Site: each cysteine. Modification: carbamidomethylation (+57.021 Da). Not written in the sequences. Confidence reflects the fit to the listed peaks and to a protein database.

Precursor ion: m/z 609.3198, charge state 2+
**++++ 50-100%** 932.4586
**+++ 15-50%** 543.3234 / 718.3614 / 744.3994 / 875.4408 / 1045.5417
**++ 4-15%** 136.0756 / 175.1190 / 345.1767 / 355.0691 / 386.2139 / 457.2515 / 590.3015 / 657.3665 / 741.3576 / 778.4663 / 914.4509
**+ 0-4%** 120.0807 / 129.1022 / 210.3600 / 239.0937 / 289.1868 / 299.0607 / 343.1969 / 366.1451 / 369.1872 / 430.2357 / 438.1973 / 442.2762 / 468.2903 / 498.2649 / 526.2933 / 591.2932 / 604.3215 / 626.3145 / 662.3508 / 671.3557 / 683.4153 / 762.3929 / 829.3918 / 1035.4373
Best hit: TALGMSNPSALR (99%)
Theoretical neutral mass: 1216.6234 Da | Protein: Uncharacterized protein (CHLRE_06g269950v5, A8HW56) | Residues: 461-472 | Measured neutral mass: 1216.625 Da
Fragment matches: y9 at 932.4586, y10 at 1045.5417, y7 at 744.3994, y8 at 875.4408, y5 at 543.3234, y6 at 657.3665, y9-H2O at 914.4509, y1 at 175.1190, y5-NH3 at 526.2933, b4 at 343.1969

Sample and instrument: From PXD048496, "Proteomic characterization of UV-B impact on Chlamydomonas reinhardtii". organism=Chlamydomonas reinhardtii. The proteins underwent trypsin digestion. Measurements were performed with Q Exactive HF as the instrument.